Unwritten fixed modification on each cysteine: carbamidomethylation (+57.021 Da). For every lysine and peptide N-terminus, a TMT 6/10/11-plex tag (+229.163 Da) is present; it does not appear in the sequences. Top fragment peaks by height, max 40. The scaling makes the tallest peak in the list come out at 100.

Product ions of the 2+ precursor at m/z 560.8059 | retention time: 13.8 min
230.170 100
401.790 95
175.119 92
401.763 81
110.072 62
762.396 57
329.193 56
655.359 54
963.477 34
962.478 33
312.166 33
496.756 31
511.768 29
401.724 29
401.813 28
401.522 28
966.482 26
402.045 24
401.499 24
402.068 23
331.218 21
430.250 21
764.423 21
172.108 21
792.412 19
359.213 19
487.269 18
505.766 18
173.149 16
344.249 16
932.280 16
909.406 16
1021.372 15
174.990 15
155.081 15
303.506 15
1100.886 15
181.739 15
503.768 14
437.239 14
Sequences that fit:
1. EAGPAHPGR	98%
Formula: C45[13C]4H78N15[15N]O14
Monoisotopic mass: 1119.5988 Da
Error: -1.4 ppm
Intensity explained: 45%
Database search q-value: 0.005
Protein: IQ motif and Sec7 domain ArfGEF 2 (Iqsec2, A0A8I6GKX8)
Position in protein: 174-182
Stretches of unproven order: P4-A5, P7-G8
Peaks accounted for:
110.07 → imm H
175.12 → y1+
230.17 → intact tag
312.17 → y3-NH3+
329.19 → y3+
331.22 → a1+
359.21 → b1+
430.25 → b2+
487.27 → b3+
655.36 → b5+
762.40 → y8+
764.42 → a6+
792.41 → b6+

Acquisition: Source species: Rattus norvegicus. The enzyme used for digestion was trypsin. MS/MS on Q Exactive, fragmentation by HCD.